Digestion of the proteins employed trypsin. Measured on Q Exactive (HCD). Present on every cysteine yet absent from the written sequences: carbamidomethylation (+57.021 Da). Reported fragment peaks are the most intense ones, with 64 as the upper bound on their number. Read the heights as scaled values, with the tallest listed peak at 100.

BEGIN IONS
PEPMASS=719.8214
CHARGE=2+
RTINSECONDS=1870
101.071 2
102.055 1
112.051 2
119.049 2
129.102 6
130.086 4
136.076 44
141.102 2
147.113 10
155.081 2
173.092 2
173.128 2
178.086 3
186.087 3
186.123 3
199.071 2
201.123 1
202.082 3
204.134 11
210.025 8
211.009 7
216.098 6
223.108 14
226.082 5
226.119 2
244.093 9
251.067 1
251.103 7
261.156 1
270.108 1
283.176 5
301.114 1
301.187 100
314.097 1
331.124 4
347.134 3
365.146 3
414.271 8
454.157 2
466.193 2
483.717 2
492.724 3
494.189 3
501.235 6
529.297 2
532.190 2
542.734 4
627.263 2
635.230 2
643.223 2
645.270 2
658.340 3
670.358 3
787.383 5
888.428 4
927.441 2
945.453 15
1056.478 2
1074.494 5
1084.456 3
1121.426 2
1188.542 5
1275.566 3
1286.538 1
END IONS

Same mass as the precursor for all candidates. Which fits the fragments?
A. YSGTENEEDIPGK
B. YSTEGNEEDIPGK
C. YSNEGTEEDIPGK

Select C (YSNEGTEEDIPGK).

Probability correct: 99%
Fragment matches: 147.113 y1 +K; 204.134 y2 +G; 301.187 y3 +P; 414.271 y4 +I; 529.297 y5 +D; 658.340 y6 +E; 787.383 y7 +E; 888.428 y8 +T; 945.453 y9 +G; 1074.494 y10 +E; 1188.542 y11 +N; 1275.566 y12 +S; 251.103 b2 +YS; 365.146 b3 +N; 494.189 b4 +E; 129.102 y1-H2O; 130.086 y1-NH3; 186.123 y2-H2O; 283.176 y3-H2O; 927.441 y9-H2O; 1056.478 y10-H2O; 347.134 b3-H2O; 635.230 b6-NH3; 1121.426 b10-NH3; 223.108 a2; 466.193 a4; 155.081 int. PG; 202.082 int. SN; 216.098 int. NE-CO; 226.082 int. NE-H2O; 244.093 int. NE; 301.114 int. NEG; 331.124 int. SNE; 102.055 immonium E; 136.076 immonium Y